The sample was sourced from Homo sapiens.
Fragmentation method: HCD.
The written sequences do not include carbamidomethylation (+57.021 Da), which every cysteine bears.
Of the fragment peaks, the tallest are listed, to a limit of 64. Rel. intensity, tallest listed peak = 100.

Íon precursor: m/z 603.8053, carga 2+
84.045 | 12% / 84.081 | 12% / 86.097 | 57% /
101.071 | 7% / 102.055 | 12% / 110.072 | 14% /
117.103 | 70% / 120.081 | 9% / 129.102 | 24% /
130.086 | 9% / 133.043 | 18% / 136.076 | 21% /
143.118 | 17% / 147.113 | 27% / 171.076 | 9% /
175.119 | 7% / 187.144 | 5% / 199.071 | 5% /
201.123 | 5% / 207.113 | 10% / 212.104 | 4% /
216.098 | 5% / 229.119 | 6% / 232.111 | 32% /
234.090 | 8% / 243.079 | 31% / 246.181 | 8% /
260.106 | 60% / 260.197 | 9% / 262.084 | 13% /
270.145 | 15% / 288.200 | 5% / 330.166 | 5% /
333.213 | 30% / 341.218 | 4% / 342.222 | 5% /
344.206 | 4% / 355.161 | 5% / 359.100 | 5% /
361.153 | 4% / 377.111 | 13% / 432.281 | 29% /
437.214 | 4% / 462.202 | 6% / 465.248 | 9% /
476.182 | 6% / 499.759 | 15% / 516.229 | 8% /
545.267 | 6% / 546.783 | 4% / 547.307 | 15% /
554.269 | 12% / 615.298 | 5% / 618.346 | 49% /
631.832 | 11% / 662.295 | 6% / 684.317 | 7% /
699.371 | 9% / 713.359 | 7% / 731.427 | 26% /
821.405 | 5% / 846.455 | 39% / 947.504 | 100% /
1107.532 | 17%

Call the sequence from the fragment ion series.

Precursor record: m/z 603.8053 | charge 2+ | neutral mass 1205.596 Da.

From the C-terminus, the y series, with water plus one proton (19.018) as its origin:
y1 147.113: +128.095 = K
y2 246.181: +99.068 = V
y3 333.213: +87.032 = S
y4 432.281: +99.068 = V
y5 547.307: +115.026 = D
y6 618.346: +71.039 = A
y7 731.427: +113.081 = L/I
y8 846.455: +115.028 = D
y9 947.504: +101.049 = T
y10 1107.532: +160.028 = C(+57.02)
How far from the last y ion to MH+? 99.07 = V

Reading from the N-terminal end, the b series starts at a proton (1.007):
b2 260.106: +259.099 = possibly C(+57.02) + V, or M + Q
b3 361.153: +101.047 = T
b4 476.182: +115.029 = D

The peptide comes out as VCTDIADVSVK, calculated mass 1205.596 Da. Note that the steps do not separate L from I.

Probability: 0.99
Assigned peaks: {"y1": 147.113, "y2": 246.181, "y3": 333.213, "y4": 432.281, "y5": 547.307, "y6": 618.346, "y7": 731.427, "y8": 846.455, "y9": 947.504, "y10": 1107.532, "y10++": 554.269, "b2": 260.106, "b3": 361.153, "b4": 476.182, "y1-H2O": 129.102, "y1-NH3": 130.086, "y9-H2O++": 465.248, "y10-H2O++": 545.267, "a2": 232.111, "int. DI-CO": 201.123, "int. DI": 229.119, "int. CT-CO": 234.090, "int. CT": 262.084, "int. TDI": 330.166, "int. CTD-H2O": 359.100, "int. CTD": 377.111, "immonium K-NH3": 84.081, "immonium L/I": 86.097, "immonium C(cam)": 133.043}